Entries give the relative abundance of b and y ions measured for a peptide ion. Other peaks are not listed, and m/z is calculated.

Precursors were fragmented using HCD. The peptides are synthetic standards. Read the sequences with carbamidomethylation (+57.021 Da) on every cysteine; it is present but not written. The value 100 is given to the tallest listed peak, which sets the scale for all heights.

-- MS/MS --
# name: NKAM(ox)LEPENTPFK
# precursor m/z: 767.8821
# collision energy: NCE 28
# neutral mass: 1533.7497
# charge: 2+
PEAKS
#1 147.113=5 (y1)
#2 294.181=2 (y2)
#3 314.182=26 (b3)
#4 391.234=29 (y3)
#5 461.218=17 (b4)
#6 492.282=6 (y4)
#7 572.769=1 (b10++)
#8 574.302=13 (b5)
#9 606.325=6 (y5)
#10 611.295=1 (y10++)
#11 703.344=36 (b6)
#12 710.861=39 (y12++)
#13 735.367=2 (y6)
#14 832.420=100 (y7)
#15 929.440=3 (b8)
#16 961.463=30 (y8)
#17 1043.483=2 (b9)
#18 1074.547=29 (y9)
#19 1144.530=10 (b10)
#20 1221.582=37 (y10)
#21 1292.619=12 (y11)

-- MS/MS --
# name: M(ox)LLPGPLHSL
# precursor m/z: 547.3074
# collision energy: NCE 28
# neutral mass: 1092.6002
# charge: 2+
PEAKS
#1 110.071=1 (immonium H)
#2 132.102=3 (y1)
#3 219.134=2 (y2)
#4 261.127=35 (b2)
#5 356.193=6 (y3)
#6 360.706=4 (y7++)
#7 374.211=62 (b3)
#8 417.248=2 (y8++)
#9 566.330=4 (y5)
#10 623.351=6 (y6)
#11 720.404=100 (y7)
#12 833.488=14 (y8)

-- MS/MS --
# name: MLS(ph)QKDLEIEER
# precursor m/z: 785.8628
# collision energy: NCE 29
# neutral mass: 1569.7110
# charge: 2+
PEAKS
#1 175.119=33 (y1)
#2 245.132=19 (b2)
#3 304.162=57 (y2)
#4 433.204=26 (y3)
#5 516.272=18 (y8++)
#6 546.288=37 (y4)
#7 580.301=53 (y9++)
#8 663.800=28 (y10++)
#9 675.331=37 (y5)
#10 788.415=37 (y6)
#11 903.442=100 (y7)
#12 1031.537=45 (y8)
#13 1159.595=63 (y9)

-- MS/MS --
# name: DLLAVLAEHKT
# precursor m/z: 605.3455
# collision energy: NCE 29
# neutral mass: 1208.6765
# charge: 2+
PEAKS
#1 120.066=4 (y1)
#2 229.118=100 (b2)
#3 248.160=13 (y2)
#4 342.202=79 (b3)
#5 349.695=2 (y6++)
#6 385.219=21 (y3)
#7 399.229=12 (y7++)
#8 413.239=70 (b4)
#9 434.748=15 (y8++)
#10 491.290=60 (y9++)
#11 512.308=32 (b5)
#12 514.262=12 (y4)
#13 545.816=2 (b10++)
#14 547.832=6 (y10++)
#15 585.299=42 (y5)
#16 625.392=8 (b6)
#17 696.429=4 (b7)
#18 698.383=72 (y6)
#19 797.452=62 (y7)
#20 825.472=2 (b8)
#21 868.489=88 (y8)
#22 962.531=5 (b9)
#23 981.573=28 (y9)
#24 1090.625=1 (b10)

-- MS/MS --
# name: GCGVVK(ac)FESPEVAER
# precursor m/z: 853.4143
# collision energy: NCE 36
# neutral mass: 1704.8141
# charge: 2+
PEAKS
#1 175.119=28 (y1)
#2 218.059=36 (b2)
#3 275.081=52 (b3)
#4 304.162=5 (y2)
#5 374.149=24 (b4)
#6 375.199=15 (y3)
#7 473.218=4 (b5)
#8 474.267=21 (y4)
#9 603.310=3 (y5)
#10 643.323=3 (b6)
#11 700.362=36 (y6)
#12 787.394=60 (y7)
#13 916.437=52 (y8)
#14 1063.505=100 (y9)
#15 1233.611=77 (y10)
#16 1332.679=50 (y11)
#17 1431.748=2 (y12)
#18 1488.769=6 (y13)

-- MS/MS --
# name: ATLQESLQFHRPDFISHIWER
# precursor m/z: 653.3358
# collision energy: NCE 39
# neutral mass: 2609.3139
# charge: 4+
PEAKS
#1 173.092=50 (b2)
#2 175.119=100 (y1)
#3 302.166=4 (y4++)
#4 304.162=14 (y2)
#5 370.696=20 (y5++)
#6 414.212=23 (y6++)
#7 490.241=90 (y3)
#8 531.608=5 (y12+++)
#9 544.288=9 (y8++)
#10 580.630=10 (y13+++)
#11 601.801=4 (y9++)
#12 603.325=73 (y4)
#13 623.317=5 (y14+++)
#14 650.328=12 (y10++)
#15 661.011=5 (y15+++)
#16 690.022=7 (y16+++)
#17 728.378=43 (y11++)
#18 733.036=5 (y17+++)
#19 740.384=41 (y5)
#20 769.727=22 (b19+++)
#21 796.908=63 (y12++)
#22 813.417=4 (y19+++)
#23 827.416=73 (y6)
#24 870.442=88 (y13++)
#25 871.452=45 (b8)
#26 934.471=54 (y14++)
#27 935.976=10 (b16++)
#28 940.500=16 (y7)
#29 991.013=22 (y15++)
#30 1034.529=42 (y16++)
#31 1087.568=49 (y8)
#32 1099.051=27 (y17++)
#33 1155.579=8 (b10)
#34 1202.595=7 (y9)
#35 1299.648=47 (y10)

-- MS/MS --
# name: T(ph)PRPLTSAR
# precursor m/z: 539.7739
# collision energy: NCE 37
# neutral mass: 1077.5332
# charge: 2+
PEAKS
#1 175.119=10 (y1)
#2 322.690=2 (y6++)
#3 400.741=2 (y7++)
#4 434.236=2 (y4)
#5 449.267=100 (y8++)
#6 547.320=3 (y5)
#7 644.373=39 (y6)

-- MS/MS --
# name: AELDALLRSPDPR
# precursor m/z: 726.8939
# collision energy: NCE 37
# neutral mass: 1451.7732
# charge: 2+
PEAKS
#1 175.119=18 (y1)
#2 201.087=2 (b2)
#3 272.172=100 (y2)
#4 429.198=1 (b4)
#5 500.235=3 (b5)
#6 613.319=2 (b6)
#7 882.504=2 (b8)
#8 1181.616=34 (b11)

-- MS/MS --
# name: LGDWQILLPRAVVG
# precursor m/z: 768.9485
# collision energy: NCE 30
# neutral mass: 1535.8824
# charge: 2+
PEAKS
#1 171.113=3 (b2)
#2 175.108=5 (y2)
#3 286.140=22 (b3)
#4 472.219=13 (b4)
#5 501.314=4 (y5)
#6 598.367=100 (y6)
#7 600.278=28 (b5)
#8 632.364=5 (b11++)
#9 681.898=2 (b12++)
#10 711.451=54 (y7)
#11 713.362=24 (b6)
#12 824.535=93 (y8)
#13 826.446=13 (b7)
#14 937.619=57 (y9)
#15 939.530=5 (b8)
#16 1065.678=26 (y10)
#17 1251.757=2 (y11)
#18 1263.721=1 (b11)
#19 1362.789=3 (b12)
#20 1366.784=1 (y12)
#21 1423.806=2 (y13)

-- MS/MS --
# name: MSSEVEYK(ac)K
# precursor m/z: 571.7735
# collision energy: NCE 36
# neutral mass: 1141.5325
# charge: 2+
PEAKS
#1 147.113=39 (y1)
#2 219.080=24 (b2)
#3 317.218=100 (y2)
#4 480.282=62 (y3)
#5 609.324=46 (y4)
#6 663.265=4 (b6)
#7 708.393=44 (y5)
#8 837.435=15 (y6)
#9 924.467=37 (y7)
#10 1011.499=40 (y8)

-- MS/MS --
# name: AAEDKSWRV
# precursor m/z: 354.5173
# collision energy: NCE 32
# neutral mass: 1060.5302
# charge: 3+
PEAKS
#1 118.086=11 (y1)
#2 143.081=12 (b2)
#3 274.187=10 (y2)
#4 338.200=8 (y5++)
#5 395.714=10 (y6++)
#6 460.267=26 (y3)
#7 495.754=7 (y8++)
#8 547.299=100 (y4)
#9 675.394=27 (y5)
#10 790.421=28 (y6)
#11 919.463=3 (y7)